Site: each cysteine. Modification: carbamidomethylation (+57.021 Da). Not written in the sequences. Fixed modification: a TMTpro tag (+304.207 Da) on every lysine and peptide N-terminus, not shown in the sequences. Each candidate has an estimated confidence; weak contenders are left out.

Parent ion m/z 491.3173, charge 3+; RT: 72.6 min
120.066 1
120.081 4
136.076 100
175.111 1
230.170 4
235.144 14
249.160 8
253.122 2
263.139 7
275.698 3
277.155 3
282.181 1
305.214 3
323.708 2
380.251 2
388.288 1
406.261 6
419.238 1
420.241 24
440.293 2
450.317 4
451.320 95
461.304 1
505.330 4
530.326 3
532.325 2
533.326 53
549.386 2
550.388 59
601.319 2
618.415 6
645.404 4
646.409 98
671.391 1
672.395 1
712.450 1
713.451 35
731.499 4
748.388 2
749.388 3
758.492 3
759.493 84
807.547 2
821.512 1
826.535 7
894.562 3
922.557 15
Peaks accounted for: 451.320 is y1 +K, 550.388 is y2 +V, 275.698 is y2^2+, 713.451 is y3 +Y, 826.535 is y4 +L, 420.241 is b1 +D, 533.326 is b2 +I, 646.409 is b3 +I, 759.493 is b4 +L, 922.557 is b5 +Y, 505.330 is a2, 618.415 is a3, 731.499 is a4, 894.562 is a5, 235.144 is int(YV-28), 249.160 is int(LY-28), 263.139 is int(YV), 277.155 is int(LY), 136.076 is imm. Y, 305.214 is tag ion
Peptide call: DIILYVK 0.99
Theoretical neutral mass: 1470.9307 Da | Precursor error: -0.4 ppm | Matched intensity: 91% | Backbone bonds with an ion: 6 of 6 | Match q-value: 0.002 | From protein: eIF5-mimic protein 2 (Bzw1, Q9CQC6) | Residues: 273-279 | Order not fixed by the main ion series: none

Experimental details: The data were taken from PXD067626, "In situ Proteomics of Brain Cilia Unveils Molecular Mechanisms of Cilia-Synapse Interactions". Species of origin: Mus musculus. Sample details: extract: streptavidin-enriched biotinylated proteins; fraction: fraction 8. The digesting enzyme was trypsin. Spectra were acquired by HCD fragmentation.